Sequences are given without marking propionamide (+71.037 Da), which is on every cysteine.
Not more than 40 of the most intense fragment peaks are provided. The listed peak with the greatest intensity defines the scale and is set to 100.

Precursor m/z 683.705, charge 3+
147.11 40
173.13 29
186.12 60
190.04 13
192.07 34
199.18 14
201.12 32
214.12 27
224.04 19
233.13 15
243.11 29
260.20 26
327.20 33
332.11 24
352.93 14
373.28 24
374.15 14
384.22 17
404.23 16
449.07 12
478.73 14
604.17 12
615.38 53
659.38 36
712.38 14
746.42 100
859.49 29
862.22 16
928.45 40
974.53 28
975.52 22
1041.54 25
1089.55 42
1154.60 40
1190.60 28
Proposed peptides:
1. FKQVGVSLTDDLMNQLLK | 0.99
Mods: none
Calculated mass: 2048.0976 Da
Matched intensity: 57%
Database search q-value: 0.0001
Protein match: FAST kinase domain-containing protein 5, mitochondrial (Fastkd5, Q7TMV3)
Location: 617-634
Protein's organism: Mus musculus
Observed mass: 2048.093 Da
Residues whose order the peaks leave open: F1-Q3, V4-V6, L12-M13, N14-Q15
Peak labels:
147.11 40 y1
173.13 29 int SL-28
186.12 60 ?
190.04 13 ?
192.07 34 ?
199.18 14 ?
201.12 32 int SL
214.12 27 ?
224.04 19 ?
233.13 15 ?
243.11 29 int NQ
260.20 26 y2
327.20 33 ?
332.11 24 int TDD
352.93 14 ?
373.28 24 y3
374.15 14 int MNQ
384.22 17 int QVGV
404.23 16 b3
449.07 12 ?
478.73 14 ?
604.17 12 ?
615.38 53 y5
659.38 36 b6
712.38 14 ?
746.42 100 b7
859.49 29 b8
862.22 16 ?
928.45 40 ?
974.53 28 y8
975.52 22 ?
1041.54 25 ?
1089.55 42 y9
1154.60 40 ?
1190.60 28 b11

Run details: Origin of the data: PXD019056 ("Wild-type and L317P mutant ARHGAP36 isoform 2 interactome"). organism=Mus musculus. Sample details: strain: NIH-3T3; material: fibroblast cells; treatment: retroviral transduction of ARHGAP36-LAP; time: 24 hours after transduction; medium: DMEM with 10% calf serum; extract: LAP tandem affinity purification (anti-GFP and S-protein beads), on-bead digest. For digestion, trypsin was used.